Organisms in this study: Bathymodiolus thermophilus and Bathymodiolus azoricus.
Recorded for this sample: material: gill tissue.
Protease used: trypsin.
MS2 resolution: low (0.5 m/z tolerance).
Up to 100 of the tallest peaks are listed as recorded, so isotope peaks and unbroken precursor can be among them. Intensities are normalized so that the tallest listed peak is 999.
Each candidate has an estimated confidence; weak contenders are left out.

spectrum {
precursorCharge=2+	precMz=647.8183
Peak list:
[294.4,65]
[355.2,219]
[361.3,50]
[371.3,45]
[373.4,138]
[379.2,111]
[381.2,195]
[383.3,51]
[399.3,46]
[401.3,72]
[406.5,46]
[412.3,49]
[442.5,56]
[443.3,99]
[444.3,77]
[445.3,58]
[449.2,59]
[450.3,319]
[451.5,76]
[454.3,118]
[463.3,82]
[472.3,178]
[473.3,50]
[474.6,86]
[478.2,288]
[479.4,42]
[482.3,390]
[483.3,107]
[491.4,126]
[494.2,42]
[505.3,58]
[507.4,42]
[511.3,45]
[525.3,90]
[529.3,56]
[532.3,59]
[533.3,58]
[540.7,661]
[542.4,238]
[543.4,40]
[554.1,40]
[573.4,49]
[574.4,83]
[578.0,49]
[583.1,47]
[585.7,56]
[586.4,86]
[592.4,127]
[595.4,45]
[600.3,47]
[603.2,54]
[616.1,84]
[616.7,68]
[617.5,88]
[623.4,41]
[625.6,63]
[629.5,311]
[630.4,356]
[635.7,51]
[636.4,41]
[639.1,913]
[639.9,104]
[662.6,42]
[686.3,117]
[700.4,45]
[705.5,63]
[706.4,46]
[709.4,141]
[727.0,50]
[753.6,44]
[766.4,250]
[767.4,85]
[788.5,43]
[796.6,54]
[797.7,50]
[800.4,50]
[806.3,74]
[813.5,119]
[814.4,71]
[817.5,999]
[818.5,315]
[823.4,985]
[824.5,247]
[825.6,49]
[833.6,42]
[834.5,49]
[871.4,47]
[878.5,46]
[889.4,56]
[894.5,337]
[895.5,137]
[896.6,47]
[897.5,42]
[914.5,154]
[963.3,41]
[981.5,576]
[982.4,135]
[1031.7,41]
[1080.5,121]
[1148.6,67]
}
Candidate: VDVSAGGNITSM[Oxidation]K
Assignment confidence: very high
Modifications: oxidation on M12
Bond coverage: 10 of 12
Neutral mass: 1293.622 Da
What each peak is: [(823.4, "y8"), (639.1, "p-H2O 2+"), (540.7, "y11 2+"), (981.5, "y10"), (482.3, "y4"), (894.5, "y9"), (766.4, "y7"), (824.5, "y8 M+1"), (355.2, "y6 2+"), (381.2, "y3"), (472.3, "b5"), (914.5, "b10"), (709.4, "y6"), (895.5, "y9 M+1"), (982.4, "y10 M+1"), (491.4, "y10 2+"), (1080.5, "y11"), (813.5, "b9"), (454.3, "b5-H2O"), (483.3, "y4 M+1"), (586.4, "b7"), (767.4, "y7 M+1"), (401.3, "b4"), (814.4, "b9 M+1"), (1148.6, "b12"), (529.3, "b6"), (383.3, "b4-H2O"), (473.3, "b5 M+1"), (511.3, "b6-H2O"), (595.4, "y5"), (700.4, "b8")]